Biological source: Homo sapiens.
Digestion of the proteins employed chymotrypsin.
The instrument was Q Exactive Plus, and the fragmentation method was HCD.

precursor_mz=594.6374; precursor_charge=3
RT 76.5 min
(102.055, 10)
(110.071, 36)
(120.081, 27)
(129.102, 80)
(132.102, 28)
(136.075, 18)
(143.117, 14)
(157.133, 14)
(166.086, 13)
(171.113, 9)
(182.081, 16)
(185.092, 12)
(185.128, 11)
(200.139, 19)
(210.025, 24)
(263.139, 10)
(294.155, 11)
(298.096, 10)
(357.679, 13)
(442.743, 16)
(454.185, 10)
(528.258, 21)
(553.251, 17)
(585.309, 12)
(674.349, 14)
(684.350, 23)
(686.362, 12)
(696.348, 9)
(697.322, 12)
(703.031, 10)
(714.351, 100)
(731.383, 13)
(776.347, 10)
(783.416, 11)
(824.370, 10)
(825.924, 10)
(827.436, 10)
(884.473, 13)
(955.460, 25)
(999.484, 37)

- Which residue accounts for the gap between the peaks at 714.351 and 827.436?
  The peaks are 113.085 apart, matching leucine or isoleucine (L/I) with residue mass 113.084.

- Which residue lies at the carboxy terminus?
  Leucine or isoleucine (L/I).

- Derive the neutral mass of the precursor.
  1780.890 Da, from (m/z − 1.00728) × 3.

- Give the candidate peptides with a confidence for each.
  NLRSNELGDVGVHC(cam)VL
Est. probability: 99%

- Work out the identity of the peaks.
  b6 714.35
b9 999.48
imm H 110.07
y1 132.10
y9 955.46
y6 684.35
y4 528.26
a2 200.14
int(LG-CO) 143.12
b6^2 357.68
b6-NH3 697.32
b5 585.31
y7 783.42
int(GVH) 294.16
b7 827.44
imm E 102.06
int(HC(cam)) 298.10
int(GVHC(cam)) 454.19
int(LG) 171.11
b13^2 696.35

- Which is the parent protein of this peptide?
  Ribonuclease inhibitor (RNH1, P13489), residues 62 to 77.

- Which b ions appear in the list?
  b5, b6, b7, b9 and b13.